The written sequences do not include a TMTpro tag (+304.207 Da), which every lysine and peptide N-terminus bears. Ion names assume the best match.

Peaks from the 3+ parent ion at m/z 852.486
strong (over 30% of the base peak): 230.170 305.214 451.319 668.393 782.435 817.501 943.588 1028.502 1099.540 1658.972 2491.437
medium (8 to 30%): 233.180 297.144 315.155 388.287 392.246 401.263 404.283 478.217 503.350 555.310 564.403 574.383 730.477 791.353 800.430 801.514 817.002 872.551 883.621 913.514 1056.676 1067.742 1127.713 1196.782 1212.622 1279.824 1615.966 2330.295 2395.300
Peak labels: y1 at 451.319, b6 at 1028.502, b7 at 1099.540, b3 at 668.393, tag ion at 305.214, b4 at 782.435, b1 at 392.246, y6-CH4SO at 1279.824, y2 at 883.621, b2 at 555.310, b8 at 1212.622, y4 at 1067.742, y5 at 1196.782
Putative IDs:
1. SYLNMDAIM(ox)EAIKK: 99%
Molecular formula: C95[13C]21H194N20[15N]6O32S2; Intensity explained: 41%; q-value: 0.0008; Measured neutral mass: 2554.436 Da

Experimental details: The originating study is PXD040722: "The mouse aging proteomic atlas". Biological source: Mus musculus. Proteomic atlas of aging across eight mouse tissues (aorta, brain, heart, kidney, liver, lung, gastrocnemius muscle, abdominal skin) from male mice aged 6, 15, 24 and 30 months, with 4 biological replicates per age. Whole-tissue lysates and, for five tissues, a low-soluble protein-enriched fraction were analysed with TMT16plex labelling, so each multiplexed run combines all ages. Enzyme used for proteolysis: trypsin. The measurements were made on Orbitrap Fusion Lumos.